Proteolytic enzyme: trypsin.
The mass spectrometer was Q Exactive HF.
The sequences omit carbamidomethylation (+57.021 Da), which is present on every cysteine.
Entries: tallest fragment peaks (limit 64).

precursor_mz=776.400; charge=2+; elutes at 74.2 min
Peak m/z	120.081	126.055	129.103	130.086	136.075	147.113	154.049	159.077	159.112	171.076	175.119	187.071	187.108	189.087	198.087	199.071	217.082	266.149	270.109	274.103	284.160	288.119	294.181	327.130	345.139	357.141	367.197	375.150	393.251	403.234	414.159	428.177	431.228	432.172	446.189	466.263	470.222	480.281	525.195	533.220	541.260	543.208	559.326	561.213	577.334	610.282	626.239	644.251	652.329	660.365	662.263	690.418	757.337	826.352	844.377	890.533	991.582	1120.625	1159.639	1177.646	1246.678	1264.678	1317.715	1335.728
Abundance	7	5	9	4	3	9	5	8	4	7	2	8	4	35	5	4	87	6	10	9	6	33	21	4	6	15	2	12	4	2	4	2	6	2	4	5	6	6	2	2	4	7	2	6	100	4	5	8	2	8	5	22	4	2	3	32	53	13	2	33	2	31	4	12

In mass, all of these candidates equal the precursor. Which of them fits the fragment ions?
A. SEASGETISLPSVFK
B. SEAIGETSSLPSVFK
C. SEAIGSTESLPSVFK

Option A. Tally of matched b and y ions: 17 for A, 10 for B and 10 for C.

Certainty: 99%
Ions assigned: F immonium (120.081) | y1-H2O (129.103) | y1-NH3 (130.086) | y1 (147.113) | internal-AS (159.077) | internal-SV-CO (159.112) | internal-GE (187.071) | internal-SV (187.108) | a2 (189.087) | b2-H2O (199.071) | b2 (217.082) | internal-PSV-H2O (266.149) | b3-H2O (270.109) | internal-SGE (274.103) | internal-PSV (284.160) | b3 (288.119) | y2 (294.181) | internal-EASG (345.139) | b4-H2O (357.141) | b4 (375.150) | y3 (393.251) | b5-H2O (414.159) | internal-PSVF (431.228) | b5 (432.172) | y4 (480.281) | a6 (533.220) | b6-H2O (543.208) | y5-H2O (559.326) | b6 (561.213) | y5 (577.334) | b7-H2O (644.251) | b7 (662.263) | y6 (690.418) | b8-H2O (757.337) | y8 (890.533) | y9 (991.582) | y10 (1120.625) | y11-H2O (1159.639) | y11 (1177.646) | y12-H2O (1246.678) | y12 (1264.678) | y13-H2O (1317.715)